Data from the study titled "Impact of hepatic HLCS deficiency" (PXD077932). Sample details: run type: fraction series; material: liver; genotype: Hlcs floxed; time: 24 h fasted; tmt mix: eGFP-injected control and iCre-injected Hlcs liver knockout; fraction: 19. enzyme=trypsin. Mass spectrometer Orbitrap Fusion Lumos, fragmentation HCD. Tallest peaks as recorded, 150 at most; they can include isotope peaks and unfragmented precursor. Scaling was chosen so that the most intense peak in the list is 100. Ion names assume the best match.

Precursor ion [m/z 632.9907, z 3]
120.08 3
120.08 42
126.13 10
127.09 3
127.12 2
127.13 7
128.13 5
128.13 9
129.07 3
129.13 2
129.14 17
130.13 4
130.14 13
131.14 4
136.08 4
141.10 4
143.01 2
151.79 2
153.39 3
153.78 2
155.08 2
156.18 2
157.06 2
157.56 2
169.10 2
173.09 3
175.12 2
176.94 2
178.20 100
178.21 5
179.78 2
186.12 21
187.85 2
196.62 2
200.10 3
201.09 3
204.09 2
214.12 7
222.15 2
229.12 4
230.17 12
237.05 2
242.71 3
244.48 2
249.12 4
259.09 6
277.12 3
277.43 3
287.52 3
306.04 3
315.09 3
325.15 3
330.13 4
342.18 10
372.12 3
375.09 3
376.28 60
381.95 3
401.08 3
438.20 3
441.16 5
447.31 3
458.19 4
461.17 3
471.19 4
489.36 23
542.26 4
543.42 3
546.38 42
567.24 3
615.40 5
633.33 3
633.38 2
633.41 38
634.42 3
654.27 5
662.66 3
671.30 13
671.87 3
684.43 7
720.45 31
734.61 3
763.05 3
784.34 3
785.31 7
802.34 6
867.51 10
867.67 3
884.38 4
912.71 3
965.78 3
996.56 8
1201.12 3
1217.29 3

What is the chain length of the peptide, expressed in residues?
Number of residues: 15.

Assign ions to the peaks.
120.08: imm(F)
126.13: reporter ion
127.12: reporter ion
127.13: reporter ion
128.13: reporter ion
128.13: reporter ion
129.13: reporter ion
129.14: reporter ion
130.13: reporter ion
130.14: reporter ion
131.14: reporter ion
173.09: int. AE-CO
186.12: a2
200.10: int. QA
201.09: int. AE
214.12: b2
229.12: int. VE
230.17: cleaved tag
249.12: int. EF-CO
259.09: int. EE
277.12: int. EF
325.15: b3-NH3
330.13: int. AEE
342.18: b3
376.28: y1
458.19: int. QAEE
461.17: int. AEEM
489.36: y2
542.26: b5
546.38: y3
615.40: y4-H2O
654.27: b6-NH3
671.30: b6
720.45: y5
784.34: b7-H2O
785.31: b7-NH3
802.34: b7
867.51: y6
884.38: b8-NH3
996.56: y7

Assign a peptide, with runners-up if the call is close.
{"NVQAEEMVEFSSGLK[+229.1629]": "99%"}

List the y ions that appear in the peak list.
y1, y2, y3, y5, y6 and y7.

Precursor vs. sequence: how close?
Calculated m/z 632.9907 implies an error of +0.1 ppm.

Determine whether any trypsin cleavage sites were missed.
Zero missed sites.